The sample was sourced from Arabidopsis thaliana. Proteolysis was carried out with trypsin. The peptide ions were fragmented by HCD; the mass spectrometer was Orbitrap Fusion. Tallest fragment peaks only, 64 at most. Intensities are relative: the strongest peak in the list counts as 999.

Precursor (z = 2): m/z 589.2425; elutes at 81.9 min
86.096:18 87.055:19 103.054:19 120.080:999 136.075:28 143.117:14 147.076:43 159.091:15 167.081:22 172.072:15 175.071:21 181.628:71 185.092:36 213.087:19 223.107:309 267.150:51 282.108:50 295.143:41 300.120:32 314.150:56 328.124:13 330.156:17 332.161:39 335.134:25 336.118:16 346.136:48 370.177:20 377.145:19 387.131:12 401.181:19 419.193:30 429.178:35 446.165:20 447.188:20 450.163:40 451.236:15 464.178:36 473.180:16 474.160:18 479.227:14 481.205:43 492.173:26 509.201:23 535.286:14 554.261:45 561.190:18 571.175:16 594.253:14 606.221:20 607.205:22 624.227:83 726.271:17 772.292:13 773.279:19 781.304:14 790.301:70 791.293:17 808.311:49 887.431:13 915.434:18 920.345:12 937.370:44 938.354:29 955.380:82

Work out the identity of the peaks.
87.055 -> N immonium, 120.080 -> F immonium, 136.075 -> Y immonium, 147.076 -> a2+, 167.081 -> internal PS-H2O, 172.072 -> internal NG, 175.071 -> b2+, 185.092 -> internal PS, 213.087 -> internal DP, 223.107 -> y2+, 267.150 -> internal FF-CO, 282.108 -> internal DPS-H2O, 295.143 -> internal FF, 300.120 -> internal DPS, 314.150 -> internal PSF-H2O, 328.124 -> b4-H2O+, 332.161 -> internal PSF, 335.134 -> internal NGY, 336.118 -> internal GYD, 346.136 -> b4+, 370.177 -> y3+, 447.188 -> internal DPSF, 450.163 -> internal NGYD, 479.227 -> internal PSFF, 481.205 -> a5+, 492.173 -> b5-NH3+, 509.201 -> b5+, 554.261 -> y5+, 606.221 -> b6-H2O+, 607.205 -> b6-NH3+, 624.227 -> b6+, 790.301 -> b8-H2O+, 791.293 -> b8-NH3+, 808.311 -> b8+, 937.370 -> b9-H2O+, 938.354 -> b9-NH3+, 955.380 -> b9+

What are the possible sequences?
- SSNGYDPSFFG [0.99]

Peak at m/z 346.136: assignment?
m/z 346.136 corresponds to b4+, i.e. the first 4 residues (SSNG), charge 1+.

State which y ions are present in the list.
y2, y3 and y5.